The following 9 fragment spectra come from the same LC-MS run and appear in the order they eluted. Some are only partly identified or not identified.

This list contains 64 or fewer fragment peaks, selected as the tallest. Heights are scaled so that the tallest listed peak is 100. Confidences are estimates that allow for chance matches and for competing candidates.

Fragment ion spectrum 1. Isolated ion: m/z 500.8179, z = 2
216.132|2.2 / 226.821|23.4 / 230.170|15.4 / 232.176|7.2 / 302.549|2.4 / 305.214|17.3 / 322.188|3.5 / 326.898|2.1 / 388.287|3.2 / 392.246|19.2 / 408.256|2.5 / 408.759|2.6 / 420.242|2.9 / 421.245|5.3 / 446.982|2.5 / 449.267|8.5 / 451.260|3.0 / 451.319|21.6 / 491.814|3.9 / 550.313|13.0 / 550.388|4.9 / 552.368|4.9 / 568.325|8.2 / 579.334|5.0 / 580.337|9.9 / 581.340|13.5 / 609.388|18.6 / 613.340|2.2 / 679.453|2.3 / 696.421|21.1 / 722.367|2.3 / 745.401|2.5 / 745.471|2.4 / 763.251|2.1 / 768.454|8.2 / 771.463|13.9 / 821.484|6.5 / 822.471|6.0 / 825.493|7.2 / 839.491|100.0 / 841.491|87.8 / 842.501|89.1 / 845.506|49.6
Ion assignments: no ion series assigned
Rank 1: unidentified

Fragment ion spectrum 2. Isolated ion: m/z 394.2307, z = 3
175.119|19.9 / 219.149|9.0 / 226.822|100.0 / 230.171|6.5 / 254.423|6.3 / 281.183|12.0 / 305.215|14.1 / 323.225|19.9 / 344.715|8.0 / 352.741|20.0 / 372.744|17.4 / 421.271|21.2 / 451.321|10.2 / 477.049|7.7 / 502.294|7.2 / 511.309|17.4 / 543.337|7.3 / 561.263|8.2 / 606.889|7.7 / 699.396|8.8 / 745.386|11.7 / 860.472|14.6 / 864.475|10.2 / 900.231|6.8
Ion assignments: no ion series assigned
Rank 1: no confident match

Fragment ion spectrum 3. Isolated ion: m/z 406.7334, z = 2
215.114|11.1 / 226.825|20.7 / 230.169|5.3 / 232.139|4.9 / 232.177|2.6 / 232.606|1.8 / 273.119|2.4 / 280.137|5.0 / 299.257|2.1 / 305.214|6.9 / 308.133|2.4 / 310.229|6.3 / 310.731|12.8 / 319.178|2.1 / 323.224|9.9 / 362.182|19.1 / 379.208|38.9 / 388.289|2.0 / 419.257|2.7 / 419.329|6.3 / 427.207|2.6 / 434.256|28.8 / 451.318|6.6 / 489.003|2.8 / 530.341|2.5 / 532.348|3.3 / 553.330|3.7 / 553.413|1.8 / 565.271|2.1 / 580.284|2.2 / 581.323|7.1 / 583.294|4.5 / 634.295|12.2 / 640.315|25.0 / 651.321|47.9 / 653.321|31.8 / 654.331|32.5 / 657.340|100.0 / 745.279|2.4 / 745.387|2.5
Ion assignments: no ion series assigned
Rank 1: no peptide assigned

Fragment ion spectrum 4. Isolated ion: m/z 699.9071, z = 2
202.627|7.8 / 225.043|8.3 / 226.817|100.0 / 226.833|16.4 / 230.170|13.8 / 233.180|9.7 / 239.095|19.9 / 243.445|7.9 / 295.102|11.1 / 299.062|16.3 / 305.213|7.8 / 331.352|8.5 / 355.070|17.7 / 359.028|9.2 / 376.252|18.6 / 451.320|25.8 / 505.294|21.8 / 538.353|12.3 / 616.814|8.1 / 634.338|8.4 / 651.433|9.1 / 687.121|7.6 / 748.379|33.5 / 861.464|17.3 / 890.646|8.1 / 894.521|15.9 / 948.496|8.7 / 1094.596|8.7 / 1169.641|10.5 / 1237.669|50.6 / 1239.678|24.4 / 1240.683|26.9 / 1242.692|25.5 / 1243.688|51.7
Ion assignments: no ion series assigned
Rank 1: no peptide assigned

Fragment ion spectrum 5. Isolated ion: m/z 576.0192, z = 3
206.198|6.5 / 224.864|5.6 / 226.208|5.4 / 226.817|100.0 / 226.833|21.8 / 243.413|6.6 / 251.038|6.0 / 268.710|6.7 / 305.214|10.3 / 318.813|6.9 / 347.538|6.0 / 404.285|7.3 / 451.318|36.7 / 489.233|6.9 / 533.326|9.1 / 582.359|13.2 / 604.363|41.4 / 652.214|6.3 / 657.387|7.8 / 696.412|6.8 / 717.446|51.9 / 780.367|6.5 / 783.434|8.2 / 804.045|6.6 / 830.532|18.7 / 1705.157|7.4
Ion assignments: 451.318: y(1) +K(tmtpro), 582.359: y(2) +M, 696.412: y(3) +N, 783.434: y(4) +S, 404.285: b(1) +(tmtpro)-V, 533.326: b(2) +E, 604.363: b(3) +A, 717.446: b(4) +L, 830.532: b(5) +L, 305.214: cleaved tag
Rank 1: (tmtpro)-VEALLLSNMK(tmtpro)
Posterior probability: 99%

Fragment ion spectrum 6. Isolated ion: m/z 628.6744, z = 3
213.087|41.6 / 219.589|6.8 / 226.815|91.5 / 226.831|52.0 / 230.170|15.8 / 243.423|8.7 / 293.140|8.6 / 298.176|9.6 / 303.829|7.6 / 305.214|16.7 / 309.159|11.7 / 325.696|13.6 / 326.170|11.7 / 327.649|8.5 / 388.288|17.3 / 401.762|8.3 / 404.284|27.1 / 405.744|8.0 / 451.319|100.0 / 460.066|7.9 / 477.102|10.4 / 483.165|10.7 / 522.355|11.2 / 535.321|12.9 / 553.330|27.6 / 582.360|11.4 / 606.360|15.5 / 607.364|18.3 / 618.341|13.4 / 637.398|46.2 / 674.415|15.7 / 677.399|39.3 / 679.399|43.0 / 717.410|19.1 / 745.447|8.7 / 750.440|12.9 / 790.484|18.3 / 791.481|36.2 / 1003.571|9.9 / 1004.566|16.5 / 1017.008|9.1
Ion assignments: no ion series assigned
Rank 1: unknown

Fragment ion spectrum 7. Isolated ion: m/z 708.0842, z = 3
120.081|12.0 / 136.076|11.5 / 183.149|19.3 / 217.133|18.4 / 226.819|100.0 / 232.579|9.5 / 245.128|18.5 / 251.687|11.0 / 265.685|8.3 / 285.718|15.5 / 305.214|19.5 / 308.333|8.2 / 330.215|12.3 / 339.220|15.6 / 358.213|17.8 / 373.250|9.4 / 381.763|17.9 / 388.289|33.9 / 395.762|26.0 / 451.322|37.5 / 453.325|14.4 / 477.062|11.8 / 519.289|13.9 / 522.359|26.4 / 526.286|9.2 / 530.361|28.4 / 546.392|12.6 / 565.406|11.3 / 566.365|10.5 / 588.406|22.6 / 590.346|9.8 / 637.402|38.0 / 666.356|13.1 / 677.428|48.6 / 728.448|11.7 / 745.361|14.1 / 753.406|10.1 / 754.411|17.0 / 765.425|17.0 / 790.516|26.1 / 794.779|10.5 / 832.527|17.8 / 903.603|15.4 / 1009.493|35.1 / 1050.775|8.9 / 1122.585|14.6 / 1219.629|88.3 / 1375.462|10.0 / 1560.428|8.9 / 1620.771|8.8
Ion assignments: no ion series assigned
Rank 1: none found

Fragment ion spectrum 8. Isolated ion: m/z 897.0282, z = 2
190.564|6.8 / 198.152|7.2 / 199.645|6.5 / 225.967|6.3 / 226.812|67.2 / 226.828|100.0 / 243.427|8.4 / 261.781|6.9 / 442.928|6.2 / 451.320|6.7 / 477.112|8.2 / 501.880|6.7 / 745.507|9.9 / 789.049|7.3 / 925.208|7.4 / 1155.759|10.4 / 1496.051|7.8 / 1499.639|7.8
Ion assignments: no ion series assigned
Rank 1: no peptide assigned

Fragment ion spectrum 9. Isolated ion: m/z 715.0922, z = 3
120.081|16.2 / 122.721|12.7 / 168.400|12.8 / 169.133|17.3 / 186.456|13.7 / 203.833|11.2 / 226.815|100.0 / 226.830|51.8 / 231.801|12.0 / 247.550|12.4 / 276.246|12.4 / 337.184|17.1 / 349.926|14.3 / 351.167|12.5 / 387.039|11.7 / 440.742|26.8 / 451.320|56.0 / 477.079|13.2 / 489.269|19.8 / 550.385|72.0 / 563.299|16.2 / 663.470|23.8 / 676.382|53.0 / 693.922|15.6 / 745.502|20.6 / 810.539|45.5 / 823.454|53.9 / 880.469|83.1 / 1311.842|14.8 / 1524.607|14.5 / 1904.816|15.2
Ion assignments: 451.320: y(1) +K(tmtpro), 550.385: y(2) +V, 663.470: y(3) +I, 810.539: y(4) +F, 563.299: b(2) +(tmtpro)-EE, 676.382: b(3) +I, 823.454: b(4) +F, 880.469: b(5) +G, 120.081: Imm-F
Rank 1: (tmtpro)-EEIFGPVASVFIVK(tmtpro)
Posterior probability: 99%

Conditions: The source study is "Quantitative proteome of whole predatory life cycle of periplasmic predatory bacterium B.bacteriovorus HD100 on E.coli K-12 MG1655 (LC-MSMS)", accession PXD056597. Sample: Bdellovibrio bacteriovorus HD100. The sample: strain: HD100 and K-12 MG1655; material: cell pellet; genotype: wild type; medium: Ca/HEPES buffer. Proteins were digested with trypsin. The peptides were measured on Orbitrap Fusion Lumos.